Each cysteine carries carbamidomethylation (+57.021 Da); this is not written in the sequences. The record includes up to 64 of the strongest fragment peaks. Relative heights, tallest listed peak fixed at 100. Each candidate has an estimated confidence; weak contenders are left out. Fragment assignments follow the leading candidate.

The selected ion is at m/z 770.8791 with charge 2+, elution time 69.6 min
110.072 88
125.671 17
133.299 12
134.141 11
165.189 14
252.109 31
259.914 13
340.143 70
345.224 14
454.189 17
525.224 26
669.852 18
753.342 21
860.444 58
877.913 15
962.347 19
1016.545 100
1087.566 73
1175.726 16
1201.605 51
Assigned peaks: 110.07 (immonium H), 252.11 (HN internal), 340.14 (b3), 345.22 (y3), 454.19 (b4), 525.22 (b5), 669.85 (y13++), 860.44 (y8), 1016.55 (y10), 1087.57 (y11), 1201.61 (y12)
ID: MAHNAGVSVEAELGR
Posterior probability: 90%
Competing matches: none
Calculated mass: 1539.7464 Da; Protein: Fructose-bisphosphate aldolase (fba, P56109); Location: 123-137; Taxon: Helicobacter pylori; Stretches of unproven order: M1-A2, G6-V7, S8-E12, L13-R15

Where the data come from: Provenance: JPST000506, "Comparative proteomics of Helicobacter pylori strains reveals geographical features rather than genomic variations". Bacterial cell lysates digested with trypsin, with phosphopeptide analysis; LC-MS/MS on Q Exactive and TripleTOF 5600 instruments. Experimental condition: organism: Helicobacter pylori. Enzyme used for proteolysis: trypsin.